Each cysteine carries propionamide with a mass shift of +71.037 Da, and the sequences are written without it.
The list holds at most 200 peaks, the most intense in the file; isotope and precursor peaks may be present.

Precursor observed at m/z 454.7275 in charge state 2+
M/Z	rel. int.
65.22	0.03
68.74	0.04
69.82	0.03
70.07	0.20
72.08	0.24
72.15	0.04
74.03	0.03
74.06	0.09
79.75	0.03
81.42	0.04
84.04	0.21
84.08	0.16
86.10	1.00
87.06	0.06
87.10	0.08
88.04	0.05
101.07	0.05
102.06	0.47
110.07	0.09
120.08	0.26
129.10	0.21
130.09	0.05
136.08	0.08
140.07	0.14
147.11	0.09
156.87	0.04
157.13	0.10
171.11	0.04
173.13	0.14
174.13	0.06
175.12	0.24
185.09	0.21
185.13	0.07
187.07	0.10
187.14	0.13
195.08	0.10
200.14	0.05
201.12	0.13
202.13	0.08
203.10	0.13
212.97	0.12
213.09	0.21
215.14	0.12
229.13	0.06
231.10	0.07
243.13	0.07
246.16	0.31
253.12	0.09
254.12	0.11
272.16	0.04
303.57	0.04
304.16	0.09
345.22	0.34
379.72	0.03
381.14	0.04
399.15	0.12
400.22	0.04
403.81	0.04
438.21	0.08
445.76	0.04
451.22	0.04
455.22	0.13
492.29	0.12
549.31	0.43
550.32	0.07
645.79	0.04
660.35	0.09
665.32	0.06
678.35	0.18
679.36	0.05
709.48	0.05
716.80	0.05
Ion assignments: y1 +R at 175.12; y2 +A at 246.16; y3 +V at 345.22; y4 +F at 492.29; y5 +G at 549.31; y6 +E at 678.35; b2 +ET at 231.10; y2-NH3 at 229.13; y6-H2O at 660.35; b2-H2O at 213.09; b4-H2O at 399.15; a1 at 102.06; a2 at 203.10; immonium V at 72.08; immonium T at 74.06; immonium E-H2O at 84.04; immonium F at 120.08; y5+i at 550.32; y6+i at 679.36
Putative peptide: ETEGFVAR
Confidence in the match: 0.99
Also possible: none
PTMs: none | Elemental formula: C39H61N11O14 | Calculated monoisotopic mass: 907.4399 Da | Share of listed intensity explained: 42% | Bonds covered: 6 of 7 | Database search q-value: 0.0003 | Protein match: Peroxisomal ATPase PEX1 (PEX1, E1BPU3) | Organism: Bos taurus | Measured neutral mass: 907.440 Da | Order not shown by the fragments: E1-T2

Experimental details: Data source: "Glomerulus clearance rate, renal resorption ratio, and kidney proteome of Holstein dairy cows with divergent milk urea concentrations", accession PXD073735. The sample originates from Bos taurus. Sample details: strain: German Holstein; material: kidney cortex and medulla; medium: total mixed ration, 15% crude protein. Cleaved with trypsin. The instrument used was Q Exactive HF.